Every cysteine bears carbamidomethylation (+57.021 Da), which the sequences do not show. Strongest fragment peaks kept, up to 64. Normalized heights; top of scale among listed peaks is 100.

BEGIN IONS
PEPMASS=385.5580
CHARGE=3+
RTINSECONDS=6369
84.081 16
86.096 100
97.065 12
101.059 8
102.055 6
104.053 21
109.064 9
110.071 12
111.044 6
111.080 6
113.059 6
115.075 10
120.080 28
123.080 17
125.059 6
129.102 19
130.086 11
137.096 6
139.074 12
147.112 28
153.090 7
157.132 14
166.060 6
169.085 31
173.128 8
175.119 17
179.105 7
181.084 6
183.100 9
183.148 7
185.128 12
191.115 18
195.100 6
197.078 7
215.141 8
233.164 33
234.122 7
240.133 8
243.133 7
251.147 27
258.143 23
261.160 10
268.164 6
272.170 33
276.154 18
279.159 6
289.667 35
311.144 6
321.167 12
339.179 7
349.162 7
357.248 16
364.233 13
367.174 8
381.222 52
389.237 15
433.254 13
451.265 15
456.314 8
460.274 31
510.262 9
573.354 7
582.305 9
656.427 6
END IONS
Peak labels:
86.096 immonium L/I
460.274 y4+
147.112 y1+
251.147 b2+
258.143 y2-H2O+
104.053 immonium M
129.102 y1-H2O+
276.154 y2+
84.081 immonium K-NH3
451.265 b4+
389.237 y3+
364.233 b3+
433.254 b4-H2O+
110.071 immonium H
130.086 y1-NH3+
582.305 b5+
573.354 y5+
102.055 immonium E
Best match: LHISMLALEK [99%]
Mods: none; Mass error: -0.6 ppm; Bond coverage: 8 of 9; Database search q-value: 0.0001; Source protein: WD repeat-containing protein 47 (Wdr47, Q8CGF6); Protein positions: 27-36; Residues the ladder does not order: L1-H2

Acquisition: The sample is from Mus musculus. Proteolysis: trypsin. Instrument: Q Exactive (fragmentation by HCD).